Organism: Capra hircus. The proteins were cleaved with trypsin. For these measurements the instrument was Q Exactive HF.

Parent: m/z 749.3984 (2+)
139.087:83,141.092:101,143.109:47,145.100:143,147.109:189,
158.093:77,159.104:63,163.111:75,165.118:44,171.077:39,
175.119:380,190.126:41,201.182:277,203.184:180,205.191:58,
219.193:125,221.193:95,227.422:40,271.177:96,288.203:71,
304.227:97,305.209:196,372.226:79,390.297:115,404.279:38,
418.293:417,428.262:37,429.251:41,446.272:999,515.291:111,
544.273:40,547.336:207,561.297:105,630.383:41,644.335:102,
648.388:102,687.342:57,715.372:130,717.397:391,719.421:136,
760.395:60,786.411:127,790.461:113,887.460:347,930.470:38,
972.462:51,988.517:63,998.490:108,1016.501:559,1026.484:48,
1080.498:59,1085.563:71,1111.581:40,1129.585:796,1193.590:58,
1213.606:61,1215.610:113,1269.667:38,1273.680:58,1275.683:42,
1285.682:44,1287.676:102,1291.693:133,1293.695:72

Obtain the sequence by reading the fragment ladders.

The precursor at m/z 749.3984 with charge 2+ has a neutral mass of 1496.782 Da.

y series (read from the C-terminus; start 19.018, water plus a proton):
y1 175.119: +156.101 = R
y2 288.203: +113.084 = L/I
y4 446.272: +158.069 = a gap that fits A + S, or G + T (order open)
y5 561.297: +115.025 = D
y? 1080.498: +519.201 = a gap, left open
Interval from the last y ion to the full peptide (MH+): 417.29 = L/I with the terminal +304.21

Starting from a proton (1.007), the b series reads from the N-terminus:
b1 418.293: +417.286 = L/I with the terminal +304.21
b2 547.336: +129.043 = E
b3 648.388: +101.052 = T
b4 719.421: +71.033 = A
b5 790.461: +71.040 = A

From b 790.461, y 561.297 and the neutral mass: 147.04 = M(+15.99)

These singly charged ions give only part of the sequence: [iTRAQ8plex]-LETAAM[Oxidation]D<gap 158.069>LR. Read L as L or I.

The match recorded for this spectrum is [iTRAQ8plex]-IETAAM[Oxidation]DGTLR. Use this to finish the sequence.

158.069 = GT (calculated 158.069)
Total: 1496.781 Da calculated, 1496.782 Da from the precursor.

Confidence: firm
Peak identities:
446.27: y4
1016.50: y10-CH4SO
418.29: b1
717.40: precursor-CH4SO++
175.12: y1
887.46: y9-CH4SO
547.34: b2
719.42: b4
715.37: y7-CH4SO
786.41: y8-CH4SO
390.30: a1
790.46: b5
561.30: y5
644.34: y6-CH4SO
648.39: b3
271.18: y2-NH3
372.23: y3-NH3
158.09: y1-NH3
288.20: y2
1080.50: y10
630.38: b3-H2O
429.25: y4-NH3
544.27: y5-NH3
428.26: y4-H2O